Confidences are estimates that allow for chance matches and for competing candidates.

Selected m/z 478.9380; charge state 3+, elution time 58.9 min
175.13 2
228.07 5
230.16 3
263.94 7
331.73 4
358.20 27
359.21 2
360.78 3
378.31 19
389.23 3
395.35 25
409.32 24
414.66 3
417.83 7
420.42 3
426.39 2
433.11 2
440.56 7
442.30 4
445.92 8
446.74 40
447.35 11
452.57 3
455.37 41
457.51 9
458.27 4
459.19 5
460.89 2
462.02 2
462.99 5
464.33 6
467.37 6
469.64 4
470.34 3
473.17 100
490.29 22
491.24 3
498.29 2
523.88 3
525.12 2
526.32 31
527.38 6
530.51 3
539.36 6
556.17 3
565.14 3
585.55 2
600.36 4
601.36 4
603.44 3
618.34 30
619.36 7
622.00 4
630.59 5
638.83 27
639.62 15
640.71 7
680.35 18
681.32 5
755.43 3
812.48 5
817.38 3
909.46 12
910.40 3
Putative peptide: [+229.1629]-QPAPGHQTTLR
Certainty: 99%
Not ruled out: nothing close
PTMs: a TMT 6/10/11-plex tag on the N-terminus
Elemental formula: C59[13C]4H104N19[15N]O18
Intensity explained: 50%
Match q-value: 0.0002
From protein: Complement C3 (C3, P01026)
Protein's organism: Rattus norvegicus
Order taken from the database: P2-A3, T9-L10
Assignments: 175.13 -> y1 | 389.23 -> y3 | 490.29 -> y4 | 618.34 -> y5 | 755.43 -> y6 | 378.31 -> y6^2+ | 812.48 -> y7 | 909.46 -> y8 | 455.37 -> y8^2+ | 539.36 -> y10^2+ | 358.20 -> b1 | 526.32 -> b3 | 680.35 -> b5 | 817.38 -> b6 | 409.32 -> b6^2+ | 523.88 -> b8^2+ | 600.36 -> y5-H2O | 498.29 -> a3 | 446.74 -> y8-H2O^2+ or y8-NH3^2+ | 359.21 -> b1 13C | 491.24 -> y4 13C | 527.38 -> b3 13C | 619.36 -> y5 13C | 681.32 -> b5 13C | 910.40 -> y8 13C

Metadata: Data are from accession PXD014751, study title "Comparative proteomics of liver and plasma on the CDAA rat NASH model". Organism of origin: Rattus norvegicus. Sample conditions: strain: Han Wistar (RjHan:WI); time: 12 weeks on diet; diet: CDAA and CSAA animals mixed in one TMT plex. Digested with trypsin. Acquired on Orbitrap Fusion Lumos with CID. Fragments were measured at unit resolution, so match them within 0.5 m/z.